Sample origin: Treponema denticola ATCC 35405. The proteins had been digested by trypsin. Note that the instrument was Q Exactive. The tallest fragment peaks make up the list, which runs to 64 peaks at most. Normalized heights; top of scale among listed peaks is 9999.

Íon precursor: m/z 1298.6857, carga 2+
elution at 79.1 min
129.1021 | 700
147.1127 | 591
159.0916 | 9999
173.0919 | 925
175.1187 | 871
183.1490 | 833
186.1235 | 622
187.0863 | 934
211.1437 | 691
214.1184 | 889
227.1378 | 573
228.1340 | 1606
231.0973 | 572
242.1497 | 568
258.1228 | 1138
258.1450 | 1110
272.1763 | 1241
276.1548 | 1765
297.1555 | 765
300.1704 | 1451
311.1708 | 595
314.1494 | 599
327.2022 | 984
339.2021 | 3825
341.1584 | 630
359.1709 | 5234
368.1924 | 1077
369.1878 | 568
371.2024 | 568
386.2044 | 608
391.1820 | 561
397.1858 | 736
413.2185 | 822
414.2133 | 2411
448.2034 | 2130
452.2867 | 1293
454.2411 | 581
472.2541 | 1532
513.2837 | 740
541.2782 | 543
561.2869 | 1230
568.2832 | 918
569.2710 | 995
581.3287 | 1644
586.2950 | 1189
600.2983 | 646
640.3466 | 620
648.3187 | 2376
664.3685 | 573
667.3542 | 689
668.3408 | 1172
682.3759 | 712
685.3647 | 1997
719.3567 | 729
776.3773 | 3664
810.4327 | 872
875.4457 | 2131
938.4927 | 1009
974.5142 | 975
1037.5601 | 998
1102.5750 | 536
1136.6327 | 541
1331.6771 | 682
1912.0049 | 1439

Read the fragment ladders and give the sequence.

The precursor at m/z 1298.6857, charge 2+, has a neutral mass of 2595.357 Da.

In the y series, reading runs from the C-terminus and begins at water plus a proton (19.018):
y1 147.1127: +128.0949 = K
y2 276.1548: +129.0421 = E
y3 391.1820: +115.0272 = D
y4 448.2034: +57.0214 = G
y5 561.2869: +113.0835 = L/I
y6 648.3187: +87.0318 = S
y7 719.3567: +71.0380 = A
y8 776.3773: +57.0206 = G
y9 875.4457: +99.0684 = V
y10 974.5142: +99.0685 = V
y11 1102.5750: +128.0608 = Q
y13 1331.6771: +229.1021 = tentatively Q + T, order unknown
y 1912.0049: +580.3278 = an unassigned stretch
Whole peptide (MH+) minus the last y ion: 684.36 = an unassigned stretch

Reading from the N-terminal end, the b series starts at a proton (1.007):
b2 173.0919: +172.0846 = tentatively A + T, order unknown
b3 359.1709: +186.0790 = W
b4 472.2541: +113.0832 = L/I
b5 586.2950: +114.0409 = N
b6 685.3647: +99.0697 = V

These singly charged ions give only part of the sequence: (172.0846 Da)WLNV(580.3278 Da)(229.1021 Da)QVVGASLGDEK. Any L could be I.

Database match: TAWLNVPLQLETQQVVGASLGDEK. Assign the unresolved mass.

- TA: calculated 172.085, observed 172.0846
- PLQLE: calculated 580.322, observed 580.3278
- TQ: calculated 229.106, observed 229.1021
Total: 2595.354 Da calculated, 2595.357 Da from the precursor.

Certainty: 99%
Explained peaks: 159.0916 -> immonium W | 359.1709 -> b3 | 339.2021 -> internal PLQ | 776.3773 -> y8 | 414.2133 -> internal WLN | 648.3187 -> y6 | 875.4457 -> y9 | 448.2034 -> y4 | 685.3647 -> b6 | 276.1548 -> y2 | 581.3287 -> internal PLQLE | 228.1340 -> internal LN | 472.2541 -> b4 | 300.1704 -> internal WL | 1912.0049 -> y18 | 452.2867 -> internal PLQL | 272.1763 -> internal WL-CO | 561.2869 -> y5 | 586.2950 -> b5 | 668.3408 -> b6-NH3 | 258.1228 -> internal AW | 258.1450 -> y2-H2O | 569.2710 -> b5-NH3 | 327.2022 -> internal LNV | 974.5142 -> y10 | 173.0919 -> b2 | 568.2832 -> b5-H2O | 214.1184 -> internal NV | 183.1490 -> internal PL-CO | 513.2837 -> internal WLNV | 719.3567 -> y7 | 682.3759 -> internal PLQLET | 129.1021 -> y1-H2O | 211.1437 -> internal PL | 667.3542 -> b6-H2O | 1331.6771 -> y13 | 341.1584 -> b3-H2O | 186.1235 -> internal NV-CO | 311.1708 -> internal NVP | 147.1127 -> y1 | 454.2411 -> b4-H2O | 231.0973 -> internal ET | 242.1497 -> internal LQ | 391.1820 -> y3 | 1102.5750 -> y11